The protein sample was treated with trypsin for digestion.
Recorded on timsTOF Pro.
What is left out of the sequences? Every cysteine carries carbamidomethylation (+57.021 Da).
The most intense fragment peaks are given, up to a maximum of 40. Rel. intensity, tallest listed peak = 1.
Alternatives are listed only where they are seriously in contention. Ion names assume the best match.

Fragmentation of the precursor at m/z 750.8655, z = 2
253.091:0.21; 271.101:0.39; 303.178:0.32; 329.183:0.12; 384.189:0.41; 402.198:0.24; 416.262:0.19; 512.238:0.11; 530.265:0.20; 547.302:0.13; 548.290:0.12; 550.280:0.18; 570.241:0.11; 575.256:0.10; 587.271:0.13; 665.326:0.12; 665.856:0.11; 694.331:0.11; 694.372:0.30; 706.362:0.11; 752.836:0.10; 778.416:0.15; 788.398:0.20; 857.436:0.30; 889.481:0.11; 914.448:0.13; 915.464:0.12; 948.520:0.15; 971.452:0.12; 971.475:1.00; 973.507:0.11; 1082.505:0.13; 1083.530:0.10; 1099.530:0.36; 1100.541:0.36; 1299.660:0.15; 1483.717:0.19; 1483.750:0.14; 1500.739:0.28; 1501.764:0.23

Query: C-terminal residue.
R, arginine.

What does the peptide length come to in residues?
The peptide has 14 residues.

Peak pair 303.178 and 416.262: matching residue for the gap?
Taking the difference yields 113.084, in agreement with leucine or isoleucine (L/I), residue mass 113.084.

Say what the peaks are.
y_3 +GAR 303.178; y_4 +I 416.262; y_5 +M 547.302; y_6 +F 694.372; y_7 +Y 857.436; y_8 +G 914.448; y_9 +G 971.475; y_10 +Q 1099.530; y_10++ 550.280; y_12 +SL 1299.660; b_4 402.198; b_5 +Q 530.265; b_6 +G 587.271; y_10-NH3 1082.505; b_3-H2O 271.101; b_4-H2O 384.189; b_5-H2O 512.238; b_6-NH3 570.241; SLQ internal 329.183; y_10 iso1 1100.541

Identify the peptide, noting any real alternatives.
1. NSSLQGGYFMIGAR	99%